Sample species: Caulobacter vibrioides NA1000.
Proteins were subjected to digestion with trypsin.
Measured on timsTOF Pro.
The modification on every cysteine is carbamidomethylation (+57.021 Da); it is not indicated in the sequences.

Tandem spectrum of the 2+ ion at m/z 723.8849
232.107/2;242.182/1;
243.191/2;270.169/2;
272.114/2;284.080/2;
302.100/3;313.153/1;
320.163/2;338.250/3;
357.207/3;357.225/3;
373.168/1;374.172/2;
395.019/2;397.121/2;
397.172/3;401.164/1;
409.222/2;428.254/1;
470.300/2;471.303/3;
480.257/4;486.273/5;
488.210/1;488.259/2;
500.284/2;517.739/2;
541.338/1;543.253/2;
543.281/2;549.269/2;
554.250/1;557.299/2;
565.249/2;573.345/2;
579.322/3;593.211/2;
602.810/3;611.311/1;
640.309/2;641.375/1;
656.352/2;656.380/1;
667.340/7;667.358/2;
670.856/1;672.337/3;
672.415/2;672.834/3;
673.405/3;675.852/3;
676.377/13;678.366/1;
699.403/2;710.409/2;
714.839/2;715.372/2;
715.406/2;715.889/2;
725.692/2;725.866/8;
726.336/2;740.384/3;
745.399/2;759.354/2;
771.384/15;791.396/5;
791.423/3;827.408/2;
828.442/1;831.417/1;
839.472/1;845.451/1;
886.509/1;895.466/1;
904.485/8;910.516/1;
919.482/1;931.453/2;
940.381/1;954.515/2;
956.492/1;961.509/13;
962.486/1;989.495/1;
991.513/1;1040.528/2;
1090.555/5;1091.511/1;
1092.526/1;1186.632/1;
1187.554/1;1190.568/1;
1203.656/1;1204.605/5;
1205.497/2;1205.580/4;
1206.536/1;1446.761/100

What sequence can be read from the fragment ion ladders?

Precursor m/z 723.8849 at 2+ works out to 1445.755 Da neutral mass.

From the C-terminus, the y series, with water plus one proton (19.018) as its origin:
y(n) 409.222: +390.204 = a stretch that the mass alone does not identify
y(n) 480.257: +71.035 = A
y(n) 579.322: +99.065 = V
y(n) 676.377: +97.055 = P
y(n) 791.396: +115.019 = D
y(n) 904.485: +113.089 = L/I
y(n) 961.509: +57.024 = G
y(n) 1090.555: +129.046 = E
y(n) 1205.580: +115.025 = D
End of the y ladder to MH+: 241.18 = a gap that fits K + L/I (order open)

Reading the b ions from the N-terminus, with a proton (1.007) as the start:
b2 242.182: +241.175 = a gap that fits K + L/I (order open)
b3 357.207: +115.025 = D
b(n) 543.281: +186.074 = a gap that fits W, or A + D, or E + G (order open)
b(n) 656.352: +113.071 = L/I
b(n) 771.384: +115.032 = D

What the steps support is (241.175 Da)DEGLDPVA(390.204 Da); they leave the rest open. Read L as L or I.

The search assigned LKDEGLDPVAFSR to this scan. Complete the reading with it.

LK accounts for the 241.175 gap (calc. 241.179).
FSR accounts for the 390.204 gap (calc. 390.202).
Calculated mass 1445.751 Da; observed 1445.755 Da.

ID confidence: 0.99
Peak annotations:
242.18  b2+
302.10  internal DEG
357.21  b3+
373.17  internal KDE
409.22  y3+
480.26  y4+
543.28  b5+
579.32  y5+
656.35  b6+
667.34  y12++
676.38  y6+
715.37  parent-NH3++
771.38  b7+
791.40  y7+
904.49  y8+
961.51  y9+
1090.56  y10+
1187.55  y11-H2O+
1205.58  y11+
1446.76  parent+